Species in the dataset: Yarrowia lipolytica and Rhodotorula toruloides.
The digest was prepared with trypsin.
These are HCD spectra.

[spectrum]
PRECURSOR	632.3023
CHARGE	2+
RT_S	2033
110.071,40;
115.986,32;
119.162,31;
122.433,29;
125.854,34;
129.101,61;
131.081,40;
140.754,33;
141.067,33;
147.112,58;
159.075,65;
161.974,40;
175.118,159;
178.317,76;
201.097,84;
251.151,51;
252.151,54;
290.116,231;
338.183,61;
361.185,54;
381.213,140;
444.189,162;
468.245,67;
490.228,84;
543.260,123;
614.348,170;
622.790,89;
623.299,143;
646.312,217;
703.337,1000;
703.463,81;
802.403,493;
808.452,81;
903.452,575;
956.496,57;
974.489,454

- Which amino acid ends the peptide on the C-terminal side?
  Arginine, written R.

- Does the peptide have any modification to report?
  The answer is no.

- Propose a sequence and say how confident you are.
  1. TGMATVGGVEGER - 99%

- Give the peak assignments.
  a2 (131.081), b2-H2O (141.067), b2 (159.075), y1 (175.118), b3 (290.116), y3 (361.185), b5-H2O (444.189), y4 (490.228), b6-H2O (543.260), precursor-H2O^2+ (623.299), y6 (646.312), y7 (703.337), y8 (802.403), y9 (903.452), y10 (974.489)

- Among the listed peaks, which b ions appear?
  b2 and b3.

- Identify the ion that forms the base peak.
  The ion at m/z 703.337 is y7, corresponding to the last 7 residues (GGVEGER), charge 1+.